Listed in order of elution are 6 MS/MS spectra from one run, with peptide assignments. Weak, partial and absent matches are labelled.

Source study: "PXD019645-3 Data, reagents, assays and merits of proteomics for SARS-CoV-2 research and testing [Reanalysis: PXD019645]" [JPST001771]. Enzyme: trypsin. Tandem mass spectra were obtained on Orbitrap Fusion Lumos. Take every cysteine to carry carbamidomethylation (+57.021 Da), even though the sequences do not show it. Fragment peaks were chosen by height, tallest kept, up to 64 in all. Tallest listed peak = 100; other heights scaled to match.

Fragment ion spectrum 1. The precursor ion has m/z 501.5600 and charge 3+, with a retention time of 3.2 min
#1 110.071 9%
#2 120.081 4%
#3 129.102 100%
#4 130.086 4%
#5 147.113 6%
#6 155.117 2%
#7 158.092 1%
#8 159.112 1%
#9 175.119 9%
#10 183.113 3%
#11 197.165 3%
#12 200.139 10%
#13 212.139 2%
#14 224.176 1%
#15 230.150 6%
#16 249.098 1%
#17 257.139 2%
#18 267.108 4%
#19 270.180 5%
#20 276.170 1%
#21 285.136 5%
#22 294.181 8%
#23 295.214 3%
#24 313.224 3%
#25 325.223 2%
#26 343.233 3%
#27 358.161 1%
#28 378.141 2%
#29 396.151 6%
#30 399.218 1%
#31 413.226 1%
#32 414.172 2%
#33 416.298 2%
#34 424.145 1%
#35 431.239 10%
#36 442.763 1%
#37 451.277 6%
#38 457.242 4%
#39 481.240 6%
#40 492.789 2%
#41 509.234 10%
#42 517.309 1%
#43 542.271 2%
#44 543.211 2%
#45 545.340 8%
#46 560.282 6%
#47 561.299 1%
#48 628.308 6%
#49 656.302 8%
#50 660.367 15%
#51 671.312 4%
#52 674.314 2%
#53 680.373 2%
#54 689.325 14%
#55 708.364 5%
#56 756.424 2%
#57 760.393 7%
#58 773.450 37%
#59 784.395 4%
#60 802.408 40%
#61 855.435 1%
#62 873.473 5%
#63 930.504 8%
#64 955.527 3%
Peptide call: unassigned
Measured neutral mass: 1501.658 Da

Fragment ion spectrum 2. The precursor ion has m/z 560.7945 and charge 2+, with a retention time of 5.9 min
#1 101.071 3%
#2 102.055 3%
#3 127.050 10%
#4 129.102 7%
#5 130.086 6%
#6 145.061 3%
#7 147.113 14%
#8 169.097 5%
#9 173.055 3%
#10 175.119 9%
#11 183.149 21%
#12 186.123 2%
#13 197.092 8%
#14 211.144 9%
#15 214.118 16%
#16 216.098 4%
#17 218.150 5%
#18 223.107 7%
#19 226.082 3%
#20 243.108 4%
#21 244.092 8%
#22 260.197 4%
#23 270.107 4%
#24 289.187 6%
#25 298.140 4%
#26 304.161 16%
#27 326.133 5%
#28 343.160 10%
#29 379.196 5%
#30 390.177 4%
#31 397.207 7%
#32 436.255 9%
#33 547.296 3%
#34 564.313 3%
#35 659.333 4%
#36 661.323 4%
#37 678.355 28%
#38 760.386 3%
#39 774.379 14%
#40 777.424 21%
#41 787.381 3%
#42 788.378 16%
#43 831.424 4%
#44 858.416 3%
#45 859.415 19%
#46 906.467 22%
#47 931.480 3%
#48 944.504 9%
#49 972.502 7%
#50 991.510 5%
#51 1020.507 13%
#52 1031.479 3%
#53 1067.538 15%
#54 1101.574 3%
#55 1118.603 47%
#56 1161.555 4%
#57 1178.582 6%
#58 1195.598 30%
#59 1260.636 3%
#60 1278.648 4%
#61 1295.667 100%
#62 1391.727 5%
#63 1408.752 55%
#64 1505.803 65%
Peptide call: unidentified
Measured neutral mass: 1119.574 Da

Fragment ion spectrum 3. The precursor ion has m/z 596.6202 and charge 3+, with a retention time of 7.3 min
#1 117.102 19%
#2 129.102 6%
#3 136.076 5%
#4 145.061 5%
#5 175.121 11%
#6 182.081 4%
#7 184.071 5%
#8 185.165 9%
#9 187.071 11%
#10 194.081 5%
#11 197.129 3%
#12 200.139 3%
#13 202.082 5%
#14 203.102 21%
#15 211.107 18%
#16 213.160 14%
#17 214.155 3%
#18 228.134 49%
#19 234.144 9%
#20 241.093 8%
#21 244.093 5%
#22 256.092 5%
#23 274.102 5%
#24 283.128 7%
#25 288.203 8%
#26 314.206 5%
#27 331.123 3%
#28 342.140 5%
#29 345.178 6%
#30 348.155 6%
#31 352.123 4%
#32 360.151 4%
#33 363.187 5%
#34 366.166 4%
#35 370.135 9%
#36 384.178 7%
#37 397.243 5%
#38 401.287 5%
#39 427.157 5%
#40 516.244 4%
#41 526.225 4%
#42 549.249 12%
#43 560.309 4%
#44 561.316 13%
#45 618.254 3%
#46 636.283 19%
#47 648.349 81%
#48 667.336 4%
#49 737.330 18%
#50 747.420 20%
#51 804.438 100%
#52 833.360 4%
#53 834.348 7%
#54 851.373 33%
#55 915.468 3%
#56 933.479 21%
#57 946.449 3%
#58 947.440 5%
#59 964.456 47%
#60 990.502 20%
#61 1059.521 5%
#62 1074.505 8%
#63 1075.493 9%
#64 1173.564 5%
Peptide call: no reliable match
Measured neutral mass: 1786.839 Da
Seems to contain ions of: GGSGEGVSCIIR (2+), giving y1 175.121, b3 202.082, y2 288.203, y3 401.287, y4 561.316, y5 648.349, y6 747.420, y7 804.438, y8 933.479, y9 990.502

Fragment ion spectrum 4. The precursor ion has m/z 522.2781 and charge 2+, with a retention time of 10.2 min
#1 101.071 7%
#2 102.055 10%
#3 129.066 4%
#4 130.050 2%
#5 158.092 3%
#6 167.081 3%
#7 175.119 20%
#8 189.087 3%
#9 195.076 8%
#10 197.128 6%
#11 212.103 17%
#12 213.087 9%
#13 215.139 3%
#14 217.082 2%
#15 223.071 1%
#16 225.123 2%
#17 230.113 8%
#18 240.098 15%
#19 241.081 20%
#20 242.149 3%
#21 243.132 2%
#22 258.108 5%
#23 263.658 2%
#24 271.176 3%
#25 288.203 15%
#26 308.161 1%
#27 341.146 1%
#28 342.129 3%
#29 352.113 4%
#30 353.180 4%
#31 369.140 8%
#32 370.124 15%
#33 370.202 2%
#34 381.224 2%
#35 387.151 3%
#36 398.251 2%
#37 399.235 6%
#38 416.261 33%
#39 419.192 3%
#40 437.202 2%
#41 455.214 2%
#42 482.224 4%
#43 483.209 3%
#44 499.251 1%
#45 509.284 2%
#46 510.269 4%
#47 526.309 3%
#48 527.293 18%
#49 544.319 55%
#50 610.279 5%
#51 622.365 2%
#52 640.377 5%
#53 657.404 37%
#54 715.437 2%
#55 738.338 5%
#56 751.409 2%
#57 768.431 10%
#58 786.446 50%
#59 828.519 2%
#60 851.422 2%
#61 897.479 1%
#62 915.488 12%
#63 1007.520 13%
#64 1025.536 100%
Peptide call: EQLQEQLR
How sure: 0.90
Other possibilities: none close
PTMs: none
Mass error: +0.9 ppm
Intensity explained: 41%
Measured neutral mass: 1042.542 Da
Fragment assignments:
| m/z | ion |
|---|---|
| 101.071 | Imm-Q |
| 102.055 | a1 |
| 158.092 | y1-NH3 |
| 175.119 | y1 |
| 230.113 | a2 |
| 240.098 | b2-H2O |
| 241.081 | b2-NH3 |
| 258.108 | b2 |
| 271.176 | y2-NH3 |
| 288.203 | y2 |
| 353.180 | b3-H2O |
| 398.251 | y3-H2O |
| 399.235 | y3-NH3 |
| 416.261 | y3 |
| 482.224 | b4-NH3 |
| 499.251 | b4 |
| 527.293 | y4-H2O |
| 610.279 | b5-H2O |
| 738.338 | b6-H2O |
| 768.431 | y6-H2O |
| 786.446 | y6 |
| 851.422 | b7-H2O |
| 897.479 | y7-NH3 |

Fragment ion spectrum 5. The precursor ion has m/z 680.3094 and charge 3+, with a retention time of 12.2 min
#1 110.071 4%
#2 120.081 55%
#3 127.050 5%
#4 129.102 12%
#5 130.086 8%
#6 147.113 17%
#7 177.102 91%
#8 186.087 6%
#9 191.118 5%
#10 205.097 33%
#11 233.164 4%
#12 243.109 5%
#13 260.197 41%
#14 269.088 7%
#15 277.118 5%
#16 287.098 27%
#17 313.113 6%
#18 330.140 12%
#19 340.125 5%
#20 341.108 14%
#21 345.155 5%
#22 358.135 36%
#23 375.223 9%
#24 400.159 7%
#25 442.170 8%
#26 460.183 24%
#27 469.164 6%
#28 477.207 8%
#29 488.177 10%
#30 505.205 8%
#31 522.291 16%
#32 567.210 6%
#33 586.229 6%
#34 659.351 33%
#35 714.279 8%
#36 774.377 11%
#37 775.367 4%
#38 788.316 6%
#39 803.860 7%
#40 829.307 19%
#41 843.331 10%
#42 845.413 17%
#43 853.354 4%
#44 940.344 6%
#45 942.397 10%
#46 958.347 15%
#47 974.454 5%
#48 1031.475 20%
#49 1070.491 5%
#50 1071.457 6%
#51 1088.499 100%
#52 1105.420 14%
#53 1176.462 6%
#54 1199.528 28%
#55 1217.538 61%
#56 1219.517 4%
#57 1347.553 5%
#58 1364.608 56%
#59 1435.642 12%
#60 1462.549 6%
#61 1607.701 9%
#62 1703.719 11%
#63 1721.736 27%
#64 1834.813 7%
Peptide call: not identified
Measured neutral mass: 2037.906 Da

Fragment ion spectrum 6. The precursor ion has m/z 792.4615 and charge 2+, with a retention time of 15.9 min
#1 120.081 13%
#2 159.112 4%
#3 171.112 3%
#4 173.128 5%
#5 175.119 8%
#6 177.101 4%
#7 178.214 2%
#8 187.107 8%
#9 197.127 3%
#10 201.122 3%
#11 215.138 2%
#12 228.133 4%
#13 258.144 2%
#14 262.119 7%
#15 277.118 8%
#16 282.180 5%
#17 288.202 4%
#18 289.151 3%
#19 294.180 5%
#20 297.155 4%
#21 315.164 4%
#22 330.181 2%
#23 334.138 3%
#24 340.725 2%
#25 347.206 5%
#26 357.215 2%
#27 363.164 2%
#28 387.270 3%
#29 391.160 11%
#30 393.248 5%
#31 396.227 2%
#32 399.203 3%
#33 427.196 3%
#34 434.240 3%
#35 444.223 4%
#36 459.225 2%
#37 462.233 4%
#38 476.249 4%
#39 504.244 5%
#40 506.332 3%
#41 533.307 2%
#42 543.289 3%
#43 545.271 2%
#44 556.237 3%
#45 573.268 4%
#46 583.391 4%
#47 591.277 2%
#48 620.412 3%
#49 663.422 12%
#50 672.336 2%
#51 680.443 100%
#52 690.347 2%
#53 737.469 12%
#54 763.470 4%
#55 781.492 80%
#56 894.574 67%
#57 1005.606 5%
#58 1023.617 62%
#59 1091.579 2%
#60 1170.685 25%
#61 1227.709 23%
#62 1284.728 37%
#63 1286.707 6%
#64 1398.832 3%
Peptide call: unidentified
Measured neutral mass: 1582.908 Da